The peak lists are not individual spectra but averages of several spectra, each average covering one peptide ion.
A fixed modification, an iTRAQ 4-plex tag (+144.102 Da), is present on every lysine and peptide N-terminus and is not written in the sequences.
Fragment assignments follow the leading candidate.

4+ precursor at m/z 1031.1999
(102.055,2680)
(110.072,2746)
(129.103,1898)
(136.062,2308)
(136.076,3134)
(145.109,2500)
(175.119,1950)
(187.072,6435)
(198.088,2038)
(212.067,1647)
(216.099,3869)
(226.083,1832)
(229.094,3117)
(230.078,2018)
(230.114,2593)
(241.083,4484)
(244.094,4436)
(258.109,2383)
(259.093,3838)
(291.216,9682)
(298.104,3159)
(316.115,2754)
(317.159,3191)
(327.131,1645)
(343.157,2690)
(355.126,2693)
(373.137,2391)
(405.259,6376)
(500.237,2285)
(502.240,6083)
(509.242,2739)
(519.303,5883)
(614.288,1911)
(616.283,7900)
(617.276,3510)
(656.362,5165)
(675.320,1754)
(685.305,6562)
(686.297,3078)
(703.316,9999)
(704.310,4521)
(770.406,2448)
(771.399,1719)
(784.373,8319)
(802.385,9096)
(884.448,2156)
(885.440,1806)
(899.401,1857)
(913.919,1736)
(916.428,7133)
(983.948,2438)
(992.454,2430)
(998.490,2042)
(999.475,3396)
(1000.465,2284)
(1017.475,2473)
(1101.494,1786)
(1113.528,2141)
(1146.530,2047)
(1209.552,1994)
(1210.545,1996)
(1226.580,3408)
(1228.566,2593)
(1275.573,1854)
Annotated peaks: 102.055 (imm(E)) | 110.072 (imm(H)) | 145.109 (intact tag) | 187.072 (internal-DA) | 198.088 (internal-NT-H2O) | 216.099 (internal-NT) | 226.083 (internal-NE-H2O) | 229.094 (internal-NN) | 230.114 (internal-TQ) | 241.083 (internal-EE-H2O) | 244.094 (internal-NE) | 258.109 (internal-QE) | 259.093 (internal-EE) | 291.216 (y1) | 298.104 (internal-EGE-H2O) | 316.115 (internal-EGE) | 317.159 (b2) | 355.126 (internal-NEE-H2O) | 373.137 (internal-NEE) | 405.259 (y2) | 502.240 (b4) | 519.303 (y3) | 616.283 (b5) | 617.276 (b5 13C) | 656.362 (y4) | 675.320 (a6) | 685.305 (b6-H2O) | 686.297 (b6-H2O 13C) | 703.316 (b6) | 704.310 (b6 13C) | 770.406 (y5) | 771.399 (y5 13C) | 784.373 (b7-H2O) | 802.385 (b7) | 884.448 (y6) | 885.440 (y6 13C) | 899.401 (b8-NH3) | 916.428 (b8) | 983.948 (y16-NH3 2+) | 992.454 (y16 2+) | 998.490 (y7) | 1017.475 (b9) | 1209.552 (y9-NH3) | 1210.545 (y9-NH3 13C) | 1226.580 (y9)
Likeliest peptide: GDANNSVNTQEGEGEEESFSANEENINNNNNHNNK
Posterior probability: 90%
Chemical formula: C157[13C]6H249N53[15N]2O71
Theoretical neutral mass: 4120.7706 Da
Residues whose order the peaks leave open: G1-D2, A3-N4, Q10-F19, S20-I26

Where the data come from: Source organism: Plasmodium falciparum. The spectra were recorded with HCD fragmentation.